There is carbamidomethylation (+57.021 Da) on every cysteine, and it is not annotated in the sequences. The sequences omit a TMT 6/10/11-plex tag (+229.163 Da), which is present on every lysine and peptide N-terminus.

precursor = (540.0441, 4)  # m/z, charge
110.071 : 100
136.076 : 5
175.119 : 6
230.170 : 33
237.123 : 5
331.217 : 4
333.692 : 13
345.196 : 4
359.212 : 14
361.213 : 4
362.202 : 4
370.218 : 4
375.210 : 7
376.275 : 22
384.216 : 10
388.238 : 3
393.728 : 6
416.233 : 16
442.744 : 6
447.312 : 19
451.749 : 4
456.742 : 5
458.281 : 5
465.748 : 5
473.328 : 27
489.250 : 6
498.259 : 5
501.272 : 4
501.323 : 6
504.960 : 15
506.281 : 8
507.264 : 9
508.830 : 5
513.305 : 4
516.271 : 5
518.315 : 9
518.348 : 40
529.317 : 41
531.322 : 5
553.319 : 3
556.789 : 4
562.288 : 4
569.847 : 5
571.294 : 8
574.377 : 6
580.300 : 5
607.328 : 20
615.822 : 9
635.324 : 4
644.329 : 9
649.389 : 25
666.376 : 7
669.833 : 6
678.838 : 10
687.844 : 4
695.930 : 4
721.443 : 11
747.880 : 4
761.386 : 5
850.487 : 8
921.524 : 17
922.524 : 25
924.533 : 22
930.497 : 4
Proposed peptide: VETSDEEIKDLHQR
Conf.: 90%
Mods: only the fixed ones
Chemical formula: C86[13C]8H155N23[15N]2O32
Precursor error: -0.3 ppm
Intensity explained: 22%
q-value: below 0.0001
Organism: Mus musculus
Measured neutral mass: 2156.147 Da
What each peak is:
y1 175.119
y4 553.319
y6++ 513.305
y7++ 569.847
b2 458.281
b5 761.386
imm. H 110.071
cleaved tag 230.170

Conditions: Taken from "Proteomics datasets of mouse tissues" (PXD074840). The sample is from Mus musculus. Experimental condition: strain: C57BL/6N; sex: male and female mixed in TMT set. Digestion of the proteins employed trypsin. These are HCD spectra acquired on Orbitrap Exploris 240.